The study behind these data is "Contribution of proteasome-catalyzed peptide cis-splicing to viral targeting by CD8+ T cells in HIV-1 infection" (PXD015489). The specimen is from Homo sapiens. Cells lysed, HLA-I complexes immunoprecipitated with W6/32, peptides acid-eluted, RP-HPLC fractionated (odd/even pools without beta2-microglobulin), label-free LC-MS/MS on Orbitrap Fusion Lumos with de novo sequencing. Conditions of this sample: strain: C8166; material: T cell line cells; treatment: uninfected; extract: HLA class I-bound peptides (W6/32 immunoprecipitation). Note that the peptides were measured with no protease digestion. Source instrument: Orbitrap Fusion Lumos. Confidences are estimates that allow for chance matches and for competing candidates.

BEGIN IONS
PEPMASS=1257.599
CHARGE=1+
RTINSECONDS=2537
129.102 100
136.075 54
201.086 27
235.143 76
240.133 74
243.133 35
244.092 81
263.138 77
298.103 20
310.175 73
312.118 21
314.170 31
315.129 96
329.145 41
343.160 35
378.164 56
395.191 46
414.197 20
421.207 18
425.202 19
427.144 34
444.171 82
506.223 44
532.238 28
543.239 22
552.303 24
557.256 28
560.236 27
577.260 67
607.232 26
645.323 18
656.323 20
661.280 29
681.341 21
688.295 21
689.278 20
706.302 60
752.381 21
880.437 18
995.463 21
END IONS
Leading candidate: YVDQAELEKY (confidence 99%)
Modified residues: none
Molecular formula: C57H84N12O20
Calculated monoisotopic mass: 1256.5925 Da
Bond coverage: 6 of 9
Protein match: Hydroxymethylglutaryl-CoA synthase, cytoplasmic (HMGCS1, Q01581)
Residues: 30-39
Neutral mass: 1256.592 Da
Peak identities: [(136.075, "immonium Y"), (201.086, "AE internal"), (235.143, "a2"), (243.133, "EL internal"), (244.092, "DQ internal"), (263.138, "b2"), (310.175, "y2"), (314.170, "AEL internal"), (315.129, "DQA internal"), (329.145, "QAE internal"), (343.160, "VDQ internal"), (378.164, "b3"), (414.197, "VDQA internal"), (421.207, "y3-H2O"), (444.171, "DQAE internal"), (506.223, "b4"), (552.303, "y4"), (560.236, "b5-NH3"), (577.260, "b5"), (681.341, "y5"), (688.295, "b6-H2O"), (689.278, "b6-NH3"), (706.302, "b6"), (752.381, "y6"), (880.437, "y7"), (995.463, "y8")]